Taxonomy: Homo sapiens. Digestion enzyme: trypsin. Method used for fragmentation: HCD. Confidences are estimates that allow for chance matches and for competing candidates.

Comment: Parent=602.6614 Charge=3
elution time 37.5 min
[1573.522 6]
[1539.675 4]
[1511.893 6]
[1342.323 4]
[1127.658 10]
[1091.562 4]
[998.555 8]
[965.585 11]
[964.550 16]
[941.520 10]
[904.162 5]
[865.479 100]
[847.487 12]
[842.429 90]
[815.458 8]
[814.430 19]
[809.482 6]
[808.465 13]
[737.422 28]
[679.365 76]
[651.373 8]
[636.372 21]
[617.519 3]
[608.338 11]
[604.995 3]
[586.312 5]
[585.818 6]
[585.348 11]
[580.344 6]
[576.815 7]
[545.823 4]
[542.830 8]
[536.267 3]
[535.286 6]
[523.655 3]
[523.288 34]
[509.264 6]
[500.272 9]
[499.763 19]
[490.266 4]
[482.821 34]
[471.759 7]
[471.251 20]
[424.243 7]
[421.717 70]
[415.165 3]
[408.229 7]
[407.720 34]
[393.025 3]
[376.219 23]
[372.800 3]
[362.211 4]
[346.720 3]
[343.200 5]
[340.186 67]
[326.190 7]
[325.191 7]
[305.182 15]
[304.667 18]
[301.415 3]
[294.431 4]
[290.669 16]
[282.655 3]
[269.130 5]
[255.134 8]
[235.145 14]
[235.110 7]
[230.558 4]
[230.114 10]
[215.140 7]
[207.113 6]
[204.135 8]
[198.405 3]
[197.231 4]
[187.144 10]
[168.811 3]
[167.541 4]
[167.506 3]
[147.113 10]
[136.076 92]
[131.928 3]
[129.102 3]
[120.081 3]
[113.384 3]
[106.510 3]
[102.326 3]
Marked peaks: 147.113 [y1] | 204.135 [y2] | 305.182 [y3] | 376.219 [y4] | 523.288 [y5] | 636.372 [y6] | 737.422 [y7] | 808.465 [y8] | 865.479 [y9] | 964.550 [y10] | 509.264 [b5] | 255.134 [b5++] | 304.667 [b6++] | 679.365 [b7] | 340.186 [b7++] | 842.429 [b8] | 421.717 [b8++] | 471.251 [b9++] | 499.763 [b10++] | 535.286 [b11++] | 129.102 [y1-H2O] | 424.243 [y9-H2O++] | 651.373 [a7] | 814.430 [a8] | 187.144 [internal-TL-CO] | 207.113 [internal-AY-CO] | 215.140 [internal-TL] | 230.114 [internal-GAT] | 235.110 [internal-AY] | 343.200 [internal-GATL] | 362.211 [internal-TLF] | 120.081 [imm(F)] | 136.076 [imm(Y)]
Best candidate: GHRGTVAYVGATLFATGK [very strong]
Bond coverage: 13 of 17; Source protein: Dynactin subunit 1 (DCTN1, Q14203); Position in protein: 39-56; Protein's organism: Homo sapiens